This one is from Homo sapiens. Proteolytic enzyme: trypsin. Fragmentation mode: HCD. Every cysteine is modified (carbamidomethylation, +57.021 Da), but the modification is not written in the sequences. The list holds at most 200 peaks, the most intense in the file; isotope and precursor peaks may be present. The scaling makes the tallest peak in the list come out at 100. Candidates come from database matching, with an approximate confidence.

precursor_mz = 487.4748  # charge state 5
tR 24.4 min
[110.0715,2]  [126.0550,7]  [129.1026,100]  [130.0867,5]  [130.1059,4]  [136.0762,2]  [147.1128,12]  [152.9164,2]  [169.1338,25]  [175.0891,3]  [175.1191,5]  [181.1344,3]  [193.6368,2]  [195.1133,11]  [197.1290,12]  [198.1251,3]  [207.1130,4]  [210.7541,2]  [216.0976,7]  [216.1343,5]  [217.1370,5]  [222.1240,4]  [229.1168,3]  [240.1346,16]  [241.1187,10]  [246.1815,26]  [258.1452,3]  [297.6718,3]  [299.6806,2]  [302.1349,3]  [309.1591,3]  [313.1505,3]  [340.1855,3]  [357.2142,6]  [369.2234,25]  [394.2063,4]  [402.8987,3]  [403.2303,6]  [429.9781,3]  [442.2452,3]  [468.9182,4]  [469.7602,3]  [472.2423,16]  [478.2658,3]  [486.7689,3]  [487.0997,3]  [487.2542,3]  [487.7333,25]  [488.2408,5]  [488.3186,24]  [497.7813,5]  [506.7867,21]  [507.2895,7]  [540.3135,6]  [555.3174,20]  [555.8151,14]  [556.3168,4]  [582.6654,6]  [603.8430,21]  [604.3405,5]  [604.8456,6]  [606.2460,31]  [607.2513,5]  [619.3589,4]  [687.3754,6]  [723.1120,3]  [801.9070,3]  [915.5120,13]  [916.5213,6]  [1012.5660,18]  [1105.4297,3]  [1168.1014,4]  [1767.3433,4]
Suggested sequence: KEVDSKPVSQKPPPPSEKVEVK with an M+1 precursor
Match confidence: 90%
Other candidates: none
Molecular formula: C108H182N28O35; Matched intensity: 57%; Bonds covered: 11 of 21; Order not shown by the fragments: K1-E2, S5-K6, P7-V8, S9-K11, P15-E20
Annotated peaks: 147.1128 is y1; 246.1815 is y2; 915.5120 is y8; 1012.5660 is y9; 506.7867 is y9^2; 555.3174 is y10^2; 603.8430 is y11^2; 402.8987 is y11^3; 582.6654 is y16^3; 258.1452 is b2; 357.2142 is b3; 472.2423 is b4; 687.3754 is b6; 442.2452 is b8^2; 129.1026 is y1-H2O; 130.0867 is y1-NH3; 497.7813 is y9-H2O^2; 240.1346 is b2-H2O; 241.1187 is b2-NH3; 340.1855 is b3-NH3; 302.1349 is VDS internal; 540.3135 is PVSQK internal; 130.1059 is y1-H2O isotope; 403.2303 is y11^3 isotope; 507.2895 is y9^2 isotope; 555.8151 is y10^2 isotope; 556.3168 is y10^2 2nd isotope; 604.3405 is y11^2 isotope; 604.8456 is y11^2 2nd isotope; 916.5213 is y8 isotope